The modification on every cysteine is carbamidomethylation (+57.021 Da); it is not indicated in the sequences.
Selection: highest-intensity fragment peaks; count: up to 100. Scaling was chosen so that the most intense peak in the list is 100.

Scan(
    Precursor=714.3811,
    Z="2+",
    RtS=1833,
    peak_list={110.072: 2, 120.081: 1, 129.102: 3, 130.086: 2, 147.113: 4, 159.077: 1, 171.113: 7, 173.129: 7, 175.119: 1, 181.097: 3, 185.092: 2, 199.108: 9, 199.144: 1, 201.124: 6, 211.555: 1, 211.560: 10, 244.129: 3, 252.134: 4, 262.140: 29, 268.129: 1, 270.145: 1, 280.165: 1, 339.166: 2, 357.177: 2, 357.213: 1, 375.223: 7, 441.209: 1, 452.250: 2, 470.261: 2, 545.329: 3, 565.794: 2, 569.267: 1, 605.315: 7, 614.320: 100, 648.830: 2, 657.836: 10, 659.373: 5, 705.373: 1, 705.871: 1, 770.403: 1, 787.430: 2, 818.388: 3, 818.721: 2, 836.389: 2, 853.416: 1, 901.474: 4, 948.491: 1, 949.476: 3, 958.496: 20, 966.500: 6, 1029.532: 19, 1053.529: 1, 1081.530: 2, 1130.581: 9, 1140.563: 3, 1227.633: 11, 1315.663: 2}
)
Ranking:
* ISPTAGNQNGLLN(+0.98)K	firm, 99%
Molecular formula: C60H102N18O22
Calculated monoisotopic mass: 1426.7416 Da
Share of listed intensity explained: 86%
Protein match: Autism susceptibility gene 2 protein (AUTS2, Q8WXX7)
Position in protein: 1197-1210
Marked peaks: y1 at 147.11; y2 at 262.14; y3 at 375.22; y5 at 545.33; y6 at 659.37; y7 at 787.43; y8 at 901.47; y9 at 958.50; y10 at 1029.53; y11 at 1130.58; y11++ at 565.79; y12 at 1227.63; y12++ at 614.32; y13++ at 657.84; b2 at 201.12; b5 at 470.26; b11 at 1053.53; y1-H2O at 129.10; y1-NH3 at 130.09; y2-H2O at 244.13; y3-H2O at 357.21; y7-NH3 at 770.40; y12-H2O++ at 605.32; y13-H2O++ at 648.83; b3-H2O at 280.17; b5-H2O at 452.25; a2 at 173.13; precursor-H2O++ at 705.37; precursor-NH3++ at 705.87; int GL at 171.11; int PT-H2O at 181.10; int SP at 185.09; int PT at 199.11; int PTA-H2O at 252.13; int PTA at 270.15; int SPTA at 357.18; int PTAGN at 441.21; int PTAGNQ at 569.27

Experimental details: Sample species: Homo sapiens. Recorded for this sample: strain: U2OS; material: cells; extract: SUMO-modified peptides enriched; method: Q Exactive HF, fractionated; fraction: fraction 3. Protease for the digest: trypsin. Fragmentation = HCD.